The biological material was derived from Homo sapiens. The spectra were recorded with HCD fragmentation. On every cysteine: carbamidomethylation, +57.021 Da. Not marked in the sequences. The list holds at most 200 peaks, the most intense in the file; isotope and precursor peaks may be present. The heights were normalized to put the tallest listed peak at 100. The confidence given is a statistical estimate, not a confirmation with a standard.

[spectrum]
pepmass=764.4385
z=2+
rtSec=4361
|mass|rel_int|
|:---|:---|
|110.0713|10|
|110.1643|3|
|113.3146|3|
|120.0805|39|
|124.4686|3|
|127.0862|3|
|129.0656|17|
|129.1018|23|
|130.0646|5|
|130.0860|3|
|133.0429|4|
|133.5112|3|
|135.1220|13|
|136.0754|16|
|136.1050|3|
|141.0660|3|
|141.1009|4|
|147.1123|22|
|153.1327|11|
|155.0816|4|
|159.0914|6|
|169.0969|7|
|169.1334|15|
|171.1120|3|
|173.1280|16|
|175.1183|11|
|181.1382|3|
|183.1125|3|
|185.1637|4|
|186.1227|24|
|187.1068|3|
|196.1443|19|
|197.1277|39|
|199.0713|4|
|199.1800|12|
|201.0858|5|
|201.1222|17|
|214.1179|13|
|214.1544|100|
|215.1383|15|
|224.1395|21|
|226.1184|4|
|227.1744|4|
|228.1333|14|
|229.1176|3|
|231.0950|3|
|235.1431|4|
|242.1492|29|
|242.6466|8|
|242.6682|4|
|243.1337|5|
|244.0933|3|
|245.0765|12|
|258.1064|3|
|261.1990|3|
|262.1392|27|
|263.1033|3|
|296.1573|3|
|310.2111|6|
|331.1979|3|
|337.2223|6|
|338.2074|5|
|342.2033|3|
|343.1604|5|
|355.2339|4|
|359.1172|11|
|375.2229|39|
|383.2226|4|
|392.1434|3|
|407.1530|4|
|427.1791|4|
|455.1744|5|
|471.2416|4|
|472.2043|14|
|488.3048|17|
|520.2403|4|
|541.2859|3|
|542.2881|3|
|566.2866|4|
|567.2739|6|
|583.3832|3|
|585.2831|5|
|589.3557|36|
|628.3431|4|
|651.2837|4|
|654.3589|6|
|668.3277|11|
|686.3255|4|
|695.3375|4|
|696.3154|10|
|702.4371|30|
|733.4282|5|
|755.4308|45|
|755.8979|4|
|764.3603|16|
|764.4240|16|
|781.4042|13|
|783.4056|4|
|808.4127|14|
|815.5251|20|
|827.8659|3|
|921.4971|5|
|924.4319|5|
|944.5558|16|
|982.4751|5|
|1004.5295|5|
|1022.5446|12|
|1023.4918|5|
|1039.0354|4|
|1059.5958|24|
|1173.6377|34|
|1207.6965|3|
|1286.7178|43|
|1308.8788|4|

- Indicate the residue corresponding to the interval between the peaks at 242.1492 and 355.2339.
  It works out to 113.0847, which fits leucine or isoleucine (L/I) (residue mass 113.0841).

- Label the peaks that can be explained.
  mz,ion
147.1123,y1+
262.1392,y2+
375.2229,y3+
488.3048,y4+
589.3557,y5+
702.4371,y6+
815.5251,y7+
944.5558,y8+
1059.5958,y9+
1173.6377,y10+
1286.7178,y11+
242.1492,b2+
355.2339,b3+
129.1018,y1-H2O+
130.0860,y1-NH3+
224.1395,b2-H2O+
337.2223,b3-H2O+
338.2074,b3-NH3+
566.2866,b5-H2O+
567.2739,b5-NH3+
695.3375,b6-H2O+
696.3154,b6-NH3+
808.4127,b7-H2O+
921.4971,b8-H2O+
1022.5446,b9-H2O+
214.1544,a2+
755.4308,precursor-H2O++
197.1277,int(IT-H2O)
199.1800,int(IL-CO)
201.1222,int(LD-CO)
215.1383,int(IT)
227.1744,int(IL)
228.1333,int(LN)
229.1176,int(LD)
243.1337,int(EI)
245.0765,int(DE)
342.2033,int(ILD)
343.1604,int(LND)
359.1172,int(NDE)
471.2416,int(DEII)
472.2043,int(LNDE)

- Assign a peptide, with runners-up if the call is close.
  {"QILNDEIITILDK": "very high, 99%"}